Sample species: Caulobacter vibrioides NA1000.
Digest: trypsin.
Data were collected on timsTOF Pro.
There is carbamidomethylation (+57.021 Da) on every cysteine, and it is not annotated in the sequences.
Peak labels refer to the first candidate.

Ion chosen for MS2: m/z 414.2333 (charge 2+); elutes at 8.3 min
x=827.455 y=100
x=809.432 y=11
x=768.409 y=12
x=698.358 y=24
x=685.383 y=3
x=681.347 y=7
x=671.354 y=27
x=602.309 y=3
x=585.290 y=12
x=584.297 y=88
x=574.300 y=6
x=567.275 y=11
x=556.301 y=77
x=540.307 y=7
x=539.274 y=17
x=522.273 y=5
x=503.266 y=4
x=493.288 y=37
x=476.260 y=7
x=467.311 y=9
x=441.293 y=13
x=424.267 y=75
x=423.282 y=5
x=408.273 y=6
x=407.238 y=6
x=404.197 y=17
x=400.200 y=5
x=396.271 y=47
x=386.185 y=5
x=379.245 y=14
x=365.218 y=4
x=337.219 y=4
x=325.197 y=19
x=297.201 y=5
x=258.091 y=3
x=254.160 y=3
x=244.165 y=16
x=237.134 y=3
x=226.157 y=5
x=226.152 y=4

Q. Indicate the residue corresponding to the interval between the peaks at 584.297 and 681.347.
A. The gap comes to 97.050. The residue that fits is proline (P), residue mass 97.053.

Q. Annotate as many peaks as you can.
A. {"y2 +PK": 244.17, "y3 +C": 404.20, "y4 +V": 503.27, "y5 +A": 574.30, "y6 +P": 671.35, "b2 +RP": 254.16, "b3 +A": 325.20, "b4 +V": 424.27, "b5 +C": 584.30, "b6 +P": 681.35, "y3-H2O": 386.19, "b2-NH3": 237.13, "b4-NH3": 407.24, "b5-NH3": 567.28, "a3": 297.20, "a4": 396.27, "a5": 556.30, "prec": 827.46}

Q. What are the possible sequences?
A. RPAVCPK - 99%

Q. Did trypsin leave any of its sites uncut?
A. Zero missed sites.

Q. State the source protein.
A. TIGR02300 family protein (CCNA_03705, A0A0H3CDT2), residues 25 to 31.

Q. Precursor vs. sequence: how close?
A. The theoretical m/z is 414.2314, which gives an error of +4.5 ppm.

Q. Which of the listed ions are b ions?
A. b2, b3, b4, b5 and b6.